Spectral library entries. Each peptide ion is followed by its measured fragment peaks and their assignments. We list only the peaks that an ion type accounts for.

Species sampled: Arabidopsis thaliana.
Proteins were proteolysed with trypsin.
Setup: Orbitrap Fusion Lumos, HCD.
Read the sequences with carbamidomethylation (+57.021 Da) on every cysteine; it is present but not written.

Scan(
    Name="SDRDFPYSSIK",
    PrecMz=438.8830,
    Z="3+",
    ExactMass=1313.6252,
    peakList=[(120.081, 0.582, "imm. F"), (129.102, 0.572, "y1-H2O"), (130.086, 0.192, "y1-NH3"), (136.076, 0.623, "imm. Y"), (147.113, 0.485, "y1"), (173.129, 0.264, "internal SI-CO"), (201.124, 0.201, "internal SI"), (260.197, 0.151, "y2"), (347.229, 0.149, "y3"), (347.692, 0.223, "y6++"), (359.662, 0.155, "b6++"), (434.262, 0.587, "y4"), (474.195, 0.658, "b4"), (593.269, 0.395, "a5"), (597.324, 0.516, "y5"), (621.264, 1.000, "b5"), (694.378, 0.287, "y6")]
)
ID confidence: 99%

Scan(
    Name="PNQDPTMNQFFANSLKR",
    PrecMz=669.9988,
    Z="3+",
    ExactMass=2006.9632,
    peakList=[(175.119, 0.478, "y1"), (212.103, 0.442, "b2"), (455.190, 0.639, "b4"), (617.374, 0.313, "y5"), (688.411, 0.731, "y6"), (777.399, 0.341, "y13++"), (835.478, 1.000, "y7"), (982.547, 0.662, "y8")]
)
ID confidence: 99%